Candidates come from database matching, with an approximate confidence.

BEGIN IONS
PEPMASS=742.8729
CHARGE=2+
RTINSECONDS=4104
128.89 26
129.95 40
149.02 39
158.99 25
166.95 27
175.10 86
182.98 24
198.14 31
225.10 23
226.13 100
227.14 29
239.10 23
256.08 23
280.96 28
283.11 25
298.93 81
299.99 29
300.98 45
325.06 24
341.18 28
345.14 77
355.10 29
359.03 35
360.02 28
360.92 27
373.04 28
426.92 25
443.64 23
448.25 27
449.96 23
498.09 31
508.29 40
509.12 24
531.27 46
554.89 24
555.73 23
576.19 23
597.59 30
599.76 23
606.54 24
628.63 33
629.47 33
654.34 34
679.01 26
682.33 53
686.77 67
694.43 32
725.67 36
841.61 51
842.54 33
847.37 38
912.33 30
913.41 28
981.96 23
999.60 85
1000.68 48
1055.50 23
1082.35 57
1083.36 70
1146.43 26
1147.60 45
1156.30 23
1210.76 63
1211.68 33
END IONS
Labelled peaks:
mz,ion
175.10,y1
345.14,y3
508.29,y4
694.43,y5
841.61,y6
912.33,y7
999.60,y8
1146.43,y9
256.08,y2-H2O
182.98,a2
158.99,Imm-W
842.54,y6 iso1
1000.68,y8 iso1
Peptide call: IPQM[Oxidation]SAFWYAVR
Est. probability: 0.95
Also possible: IP[Oxidation]QMSAFWYAVR [0.05]
Too few site-determining ions to place the modification firmly.
Modified residues: oxidation on M4 | Formula: C70H101N17O17S | Precursor error: +2.0 ppm | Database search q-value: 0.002 | Residues the ladder does not order: I1-Q3, A10-V11

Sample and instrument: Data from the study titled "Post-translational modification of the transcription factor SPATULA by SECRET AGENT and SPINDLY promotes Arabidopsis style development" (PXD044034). Sample origin: Arabidopsis thaliana. Proteins were proteolysed with trypsin. Instrument: Orbitrap Fusion; fragmentation: HCD. MS2 resolution: low (0.5 m/z tolerance).